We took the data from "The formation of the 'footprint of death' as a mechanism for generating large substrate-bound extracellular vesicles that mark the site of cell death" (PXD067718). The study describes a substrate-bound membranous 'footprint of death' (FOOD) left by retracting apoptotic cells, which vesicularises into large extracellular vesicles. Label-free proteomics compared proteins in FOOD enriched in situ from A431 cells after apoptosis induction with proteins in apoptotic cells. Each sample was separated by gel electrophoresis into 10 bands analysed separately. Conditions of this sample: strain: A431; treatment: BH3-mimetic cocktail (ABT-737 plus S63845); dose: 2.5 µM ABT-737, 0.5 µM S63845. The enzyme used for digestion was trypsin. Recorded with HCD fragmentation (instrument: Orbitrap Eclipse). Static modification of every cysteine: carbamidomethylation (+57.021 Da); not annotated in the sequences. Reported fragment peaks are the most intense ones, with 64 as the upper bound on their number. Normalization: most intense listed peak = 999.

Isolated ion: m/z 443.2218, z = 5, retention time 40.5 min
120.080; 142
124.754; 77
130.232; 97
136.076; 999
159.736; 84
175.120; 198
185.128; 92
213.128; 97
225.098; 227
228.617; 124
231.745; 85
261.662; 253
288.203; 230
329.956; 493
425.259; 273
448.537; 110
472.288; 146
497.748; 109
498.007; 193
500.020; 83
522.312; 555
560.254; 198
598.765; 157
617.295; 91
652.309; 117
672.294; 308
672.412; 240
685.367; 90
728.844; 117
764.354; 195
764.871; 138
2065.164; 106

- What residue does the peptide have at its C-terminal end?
  R = arginine.

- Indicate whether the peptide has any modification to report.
  No, there is none to report.

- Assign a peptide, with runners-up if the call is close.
  SHHGEHERPEFIAYPHLR
Confidence: very high, 99%
Other candidates: n/a

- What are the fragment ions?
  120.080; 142 imm(F)
124.754; 77 n/a
130.232; 97 n/a
136.076; 999 imm(Y)
159.736; 84 n/a
175.120; 198 y1+
185.128; 92 internal-IA
213.128; 97 n/a
225.098; 227 b2+
228.617; 124 n/a
231.745; 85 n/a
261.662; 253 y4++
288.203; 230 y2+
329.956; 493 n/a
425.259; 273 y3+
448.537; 110 b11+++
472.288; 146 n/a
497.748; 109 n/a
498.007; 193 n/a
500.020; 83 n/a
522.312; 555 y4+
560.254; 198 n/a
598.765; 157 b10++
617.295; 91 n/a
652.309; 117 n/a
672.294; 308 b11++
672.412; 240 n/a
685.367; 90 y5+
728.844; 117 b12++
764.354; 195 b13++
764.871; 138 n/a
2065.164; 106 n/a